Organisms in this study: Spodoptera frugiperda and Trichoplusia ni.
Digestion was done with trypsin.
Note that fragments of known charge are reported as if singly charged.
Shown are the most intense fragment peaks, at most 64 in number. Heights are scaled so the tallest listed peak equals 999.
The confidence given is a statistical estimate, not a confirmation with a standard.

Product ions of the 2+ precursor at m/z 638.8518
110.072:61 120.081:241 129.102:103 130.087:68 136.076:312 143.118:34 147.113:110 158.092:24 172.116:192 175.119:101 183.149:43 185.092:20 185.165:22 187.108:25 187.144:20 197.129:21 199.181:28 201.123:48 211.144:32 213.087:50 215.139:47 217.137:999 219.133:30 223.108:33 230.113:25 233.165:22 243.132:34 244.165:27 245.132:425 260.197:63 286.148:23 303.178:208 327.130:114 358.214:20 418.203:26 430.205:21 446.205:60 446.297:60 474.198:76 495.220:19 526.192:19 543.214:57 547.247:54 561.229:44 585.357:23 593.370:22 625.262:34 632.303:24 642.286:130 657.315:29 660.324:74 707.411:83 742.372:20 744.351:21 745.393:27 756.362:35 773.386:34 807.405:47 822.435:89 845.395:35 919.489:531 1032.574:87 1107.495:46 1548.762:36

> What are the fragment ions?
ion	m/z
y1	147.113
y2	260.197
y4	446.297
y5	593.370
y6	707.411
y7	822.435
y8	919.489
y9	1032.574
b2	245.132
b3	358.214
y1-H2O	129.102
y1-NH3	130.087
a2	217.137
internal LP-CO	183.149
internal PD-CO	185.092
internal SV	187.108
internal LP	211.144
internal PD	213.087
internal PDN	327.130
internal PDNF	474.198
internal PDNFS	561.229
immonium F	120.081

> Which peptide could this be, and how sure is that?
MILPDNFSVLK
Certainty: 99%

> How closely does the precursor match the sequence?
The deviation from the calculated m/z of 638.8521 is -0.5 ppm.

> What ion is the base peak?
mz=217.137; ion=a2; description=the first 2 residues (MI), charge 1+, minus CO

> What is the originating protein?
A-kinase anchor protein 17A isoform X1 (LOC118273953, A0A9R0ENN8, Spodoptera frugiperda), residues 57 to 67 (shared; other genes: 1).

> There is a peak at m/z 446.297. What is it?
The ion at m/z 446.297 is y4, corresponding to the last 4 residues (SVLK), charge 1+.